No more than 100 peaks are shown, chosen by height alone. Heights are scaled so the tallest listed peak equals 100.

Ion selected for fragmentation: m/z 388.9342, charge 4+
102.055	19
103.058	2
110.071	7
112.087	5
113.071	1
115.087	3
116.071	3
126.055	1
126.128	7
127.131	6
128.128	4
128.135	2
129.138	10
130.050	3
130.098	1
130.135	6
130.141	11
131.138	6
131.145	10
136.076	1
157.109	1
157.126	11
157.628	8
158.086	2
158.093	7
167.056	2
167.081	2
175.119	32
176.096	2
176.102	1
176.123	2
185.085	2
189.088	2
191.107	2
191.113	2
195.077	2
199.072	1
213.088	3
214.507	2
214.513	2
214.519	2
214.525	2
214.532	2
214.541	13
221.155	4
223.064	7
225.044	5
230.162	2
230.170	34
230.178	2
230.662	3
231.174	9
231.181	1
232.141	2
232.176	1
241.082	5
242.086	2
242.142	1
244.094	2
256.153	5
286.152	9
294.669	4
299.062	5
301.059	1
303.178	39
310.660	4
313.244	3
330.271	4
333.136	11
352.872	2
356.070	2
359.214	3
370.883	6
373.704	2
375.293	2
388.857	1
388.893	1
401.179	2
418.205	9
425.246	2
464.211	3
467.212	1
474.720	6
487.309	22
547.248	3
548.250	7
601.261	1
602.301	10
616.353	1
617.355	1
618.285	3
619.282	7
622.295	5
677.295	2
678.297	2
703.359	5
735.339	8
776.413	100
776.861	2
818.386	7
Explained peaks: y1 (175.119), y4 (464.211), y5++ (310.660), y6 (735.339), b3++ (294.669), b4 (703.359), b5 (818.386), b6++ (467.212), y1-H2O (157.109), y1-NH3 (158.093), y5-H2O (602.301), p++ (776.861), Imm-R-NH3 (112.087), tag ion (230.170), tag reporter (126.128), tag reporter (127.131), tag reporter (128.128), tag reporter (128.135), tag reporter (129.138), tag reporter (130.135), tag reporter (130.141), tag reporter (131.138), tag reporter (131.145), y1 13C (176.123), tag ion 13C (231.174), tag ion 13C2 (232.176)
First choice: [+229.1629]-RSDDDDRSSDR
Confidence in the match: 0.99
Calculated monoisotopic mass: 1551.7076 Da
Explained intensity: 32%
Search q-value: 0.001
Source protein: Nuclear cap-binding protein subunit 1 (NCBP1, Q09161)
Position in protein: 673-683
Organism: Homo sapiens
Neutral mass: 1551.708 Da

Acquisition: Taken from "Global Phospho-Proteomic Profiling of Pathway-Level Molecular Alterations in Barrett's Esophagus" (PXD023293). Organism: Homo sapiens. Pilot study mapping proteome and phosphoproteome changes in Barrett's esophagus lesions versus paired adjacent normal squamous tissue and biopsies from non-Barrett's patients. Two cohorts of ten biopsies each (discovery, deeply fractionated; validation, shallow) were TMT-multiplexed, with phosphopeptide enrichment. Recorded for this sample: material: esophageal biopsy; multiplexed: Barrett's esophagus, paired adjacent normal and non-Barrett's control biopsies. The sample was digested using trypsin. Acquired on Q Exactive HF-X. Fragment peaks have been charge-reduced to 1+ wherever their charge could be determined.